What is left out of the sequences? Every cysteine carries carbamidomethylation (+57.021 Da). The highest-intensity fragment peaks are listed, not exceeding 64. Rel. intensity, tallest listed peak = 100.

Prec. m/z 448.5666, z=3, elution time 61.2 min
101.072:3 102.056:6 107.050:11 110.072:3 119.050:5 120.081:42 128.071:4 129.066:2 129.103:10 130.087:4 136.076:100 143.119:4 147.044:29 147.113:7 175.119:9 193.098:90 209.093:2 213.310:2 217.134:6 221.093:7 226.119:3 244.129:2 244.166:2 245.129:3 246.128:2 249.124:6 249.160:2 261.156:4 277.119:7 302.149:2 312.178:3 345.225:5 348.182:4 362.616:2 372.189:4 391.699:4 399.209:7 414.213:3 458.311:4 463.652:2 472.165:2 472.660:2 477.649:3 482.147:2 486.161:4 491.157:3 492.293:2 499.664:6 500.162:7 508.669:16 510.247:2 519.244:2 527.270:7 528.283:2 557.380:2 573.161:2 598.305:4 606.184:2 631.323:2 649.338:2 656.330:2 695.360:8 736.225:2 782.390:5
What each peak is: immonium F = 120.08, y1 = 175.12, y6 = 695.36, y4 = 527.27, y3 = 399.21, a2 = 217.13, y7 = 782.39, y6²⁺ = 348.18, y7²⁺ = 391.70, y5 = 598.31, b2 = 245.13, immonium Q = 101.07, immonium H = 110.07, y2 = 312.18, y4-NH3 = 510.25, internal PFG = 302.15, b6 = 649.34, b6-H2O = 631.32
Rank 1: FPFGISPAQSHR
Confidence: 0.99
Monoisotopic mass: 1342.6782 Da; Precursor error: -0.2 ppm; Intensity explained: 23%; Backbone bonds with an ion: 8 of 11; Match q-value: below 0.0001; Source protein: AT-rich interactive domain-containing protein 1A (ARID1A, O14497); Position in protein: 1939-1950; Protein's organism: Homo sapiens; Precursor neutral mass: 1342.678 Da; Order taken from the database: F1-P2, F3-I5

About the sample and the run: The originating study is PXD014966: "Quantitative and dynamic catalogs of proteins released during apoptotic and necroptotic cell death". The sample derives from Homo sapiens. Sample conditions: time: 7 h; method: label-free. The enzyme used for digestion was trypsin. MS/MS fragmentation: HCD.